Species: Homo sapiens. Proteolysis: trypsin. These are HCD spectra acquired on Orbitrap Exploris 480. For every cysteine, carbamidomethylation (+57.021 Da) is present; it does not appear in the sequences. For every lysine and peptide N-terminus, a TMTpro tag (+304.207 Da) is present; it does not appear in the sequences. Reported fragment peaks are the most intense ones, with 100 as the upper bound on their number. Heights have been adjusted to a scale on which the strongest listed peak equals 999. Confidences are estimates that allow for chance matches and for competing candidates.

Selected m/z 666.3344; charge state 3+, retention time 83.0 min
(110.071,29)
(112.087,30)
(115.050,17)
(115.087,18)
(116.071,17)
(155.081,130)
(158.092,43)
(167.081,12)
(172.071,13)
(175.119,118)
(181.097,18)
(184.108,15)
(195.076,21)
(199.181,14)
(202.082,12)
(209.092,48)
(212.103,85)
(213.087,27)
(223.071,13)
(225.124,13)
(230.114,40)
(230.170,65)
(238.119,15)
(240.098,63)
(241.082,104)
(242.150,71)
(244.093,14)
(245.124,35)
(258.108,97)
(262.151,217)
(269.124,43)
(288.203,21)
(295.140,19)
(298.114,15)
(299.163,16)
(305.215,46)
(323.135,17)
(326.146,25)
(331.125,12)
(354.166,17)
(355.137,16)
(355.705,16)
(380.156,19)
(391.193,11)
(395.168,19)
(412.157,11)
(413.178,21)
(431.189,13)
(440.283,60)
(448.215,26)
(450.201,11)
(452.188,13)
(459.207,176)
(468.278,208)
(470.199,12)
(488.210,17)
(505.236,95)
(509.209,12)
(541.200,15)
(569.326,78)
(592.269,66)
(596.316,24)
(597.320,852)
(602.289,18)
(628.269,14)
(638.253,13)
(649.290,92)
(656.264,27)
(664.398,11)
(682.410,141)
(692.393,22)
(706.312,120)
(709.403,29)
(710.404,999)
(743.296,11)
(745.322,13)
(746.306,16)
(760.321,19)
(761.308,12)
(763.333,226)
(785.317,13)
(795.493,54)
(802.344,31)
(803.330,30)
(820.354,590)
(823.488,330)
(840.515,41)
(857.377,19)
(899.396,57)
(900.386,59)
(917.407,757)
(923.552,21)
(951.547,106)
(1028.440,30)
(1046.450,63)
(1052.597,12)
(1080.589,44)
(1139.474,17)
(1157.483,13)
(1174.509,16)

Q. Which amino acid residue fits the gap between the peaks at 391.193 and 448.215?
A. Gap of 57.022 observed, consistent with residue mass 57.021 for glycine (G).

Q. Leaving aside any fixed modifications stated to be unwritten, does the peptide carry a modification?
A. The answer is no.

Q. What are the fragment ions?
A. 175.119 -> y1, 262.151 -> y2, 391.193 -> y3, 448.215 -> y4, 505.236 -> y5, 592.269 -> y6, 649.290 -> y7, 706.312 -> y8, 763.333 -> y9, 820.354 -> y10, 917.407 -> y11, 459.207 -> y11^2, 1046.450 -> y12, 1174.509 -> y13, 468.278 -> b1, 597.320 -> b2, 710.404 -> b3, 823.488 -> b4, 951.547 -> b5, 1080.589 -> b6, 158.092 -> y1-NH3, 245.124 -> y2-NH3, 431.189 -> y4-NH3, 488.210 -> y5-NH3, 745.322 -> y9-H2O, 746.306 -> y9-NH3, 802.344 -> y10-H2O, 803.330 -> y10-NH3, 899.396 -> y11-H2O, 900.386 -> y11-NH3, 450.201 -> y11-H2O^2, 1028.440 -> y12-H2O, 1157.483 -> y13-NH3, 692.393 -> b3-H2O, 440.283 -> a1, 569.326 -> a2, 682.410 -> a3, 795.493 -> a4, 923.552 -> a5, 1052.597 -> a6, 115.050 -> int(GG), 155.081 -> int(PG), 172.071 -> int(GGG), 202.082 -> int(GGS), 212.103 -> int(PGG), 230.114 -> int(QE-CO), 240.098 -> int(QE-H2O), 242.150 -> int(LQ), 244.093 -> int(GGE), 258.108 -> int(QE), 269.124 -> int(PGGG), 326.146 -> int(PGGGG), 331.125 -> int(SGGE), 413.178 -> int(PGGGGS), 112.087 -> immonium R-NH3, 305.215 -> tag ion

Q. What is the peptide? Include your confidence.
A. YELLQEPGGGGSGGESR, probability 99%

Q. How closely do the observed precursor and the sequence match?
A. Taking 666.3347 as the calculated m/z, the error equals -0.4 ppm.

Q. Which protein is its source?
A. Protocadherin-7 (PCDH7, O60245), residues 180 to 196.